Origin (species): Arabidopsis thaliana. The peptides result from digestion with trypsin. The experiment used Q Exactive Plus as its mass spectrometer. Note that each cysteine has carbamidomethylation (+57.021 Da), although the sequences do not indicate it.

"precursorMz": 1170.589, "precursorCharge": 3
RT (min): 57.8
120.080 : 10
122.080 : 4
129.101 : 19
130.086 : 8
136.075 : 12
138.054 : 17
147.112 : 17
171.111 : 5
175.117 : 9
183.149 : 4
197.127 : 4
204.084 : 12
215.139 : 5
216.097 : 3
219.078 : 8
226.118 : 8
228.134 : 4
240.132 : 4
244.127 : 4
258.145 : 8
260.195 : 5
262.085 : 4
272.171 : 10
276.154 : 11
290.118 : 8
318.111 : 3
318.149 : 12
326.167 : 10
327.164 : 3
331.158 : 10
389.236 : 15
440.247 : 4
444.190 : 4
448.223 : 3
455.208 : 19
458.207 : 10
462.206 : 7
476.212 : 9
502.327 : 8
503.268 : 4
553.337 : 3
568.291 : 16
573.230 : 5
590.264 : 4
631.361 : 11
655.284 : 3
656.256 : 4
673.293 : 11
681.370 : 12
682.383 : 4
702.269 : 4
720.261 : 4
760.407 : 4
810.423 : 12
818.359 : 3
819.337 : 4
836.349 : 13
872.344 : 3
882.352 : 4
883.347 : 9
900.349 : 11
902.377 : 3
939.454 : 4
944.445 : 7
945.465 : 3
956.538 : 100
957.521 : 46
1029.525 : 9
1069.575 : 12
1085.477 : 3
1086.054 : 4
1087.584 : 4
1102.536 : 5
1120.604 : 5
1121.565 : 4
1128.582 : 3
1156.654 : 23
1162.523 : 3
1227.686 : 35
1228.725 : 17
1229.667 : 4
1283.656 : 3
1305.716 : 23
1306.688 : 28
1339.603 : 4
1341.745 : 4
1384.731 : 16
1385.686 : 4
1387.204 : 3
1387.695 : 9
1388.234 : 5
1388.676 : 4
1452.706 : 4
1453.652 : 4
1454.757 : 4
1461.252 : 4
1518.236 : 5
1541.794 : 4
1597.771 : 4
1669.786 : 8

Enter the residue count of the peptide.
Its length is 33 residues.

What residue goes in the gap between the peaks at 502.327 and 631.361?
Difference 129.034, in line with glutamate (E) (residue mass 129.043).

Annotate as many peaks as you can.
147.112 = y1, 276.154 = y2, 389.236 = y3, 502.327 = y4, 631.361 = y5, 760.407 = y6, 956.538 = y8, 1156.654 = y10, 1227.686 = y11, 1029.525 = y19^2+, 1086.054 = y20^2+, 1305.716 = y25^2+, 1387.204 = y26^2+, 171.111 = b2, 318.149 = b3, 476.212 = b5, 590.264 = b6, 900.349 = b8, 1339.603 = b13, 1452.706 = b14, 1085.477 = b21^2+, 129.101 = y1-H2O, 130.086 = y1-NH3, 258.145 = y2-H2O, 458.207 = b5-H2O, 573.230 = b6-NH3, 673.293 = b7-CH4SO, 720.261 = b7-NH3, 882.352 = b8-H2O, 883.347 = b8-NH3, 1388.676 = b14-CH4SO, 448.223 = a5, 197.127 = internal PV, 216.097 = internal TN, 228.134 = internal NI, 244.127 = internal DK, 262.085 = internal NM(+15.99), 326.167 = internal PVE, 327.164 = internal PSAA, 331.158 = internal KDS, 440.247 = internal PSAAL, 455.208 = internal PVEE, 568.291 = internal PVEEL, 136.075 = immonium Y, 1387.695 = y26^2+ isotope

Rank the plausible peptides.
* LGM(+15.99)GTNM(+15.99)YPSAALLGTDKDSNIASIPVEELIEK - very strong

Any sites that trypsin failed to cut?
The number of missed sites is 1: after K18.

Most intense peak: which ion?
m/z 956.538: y8, the last 8 residues (PVEELIEK), charge 1+.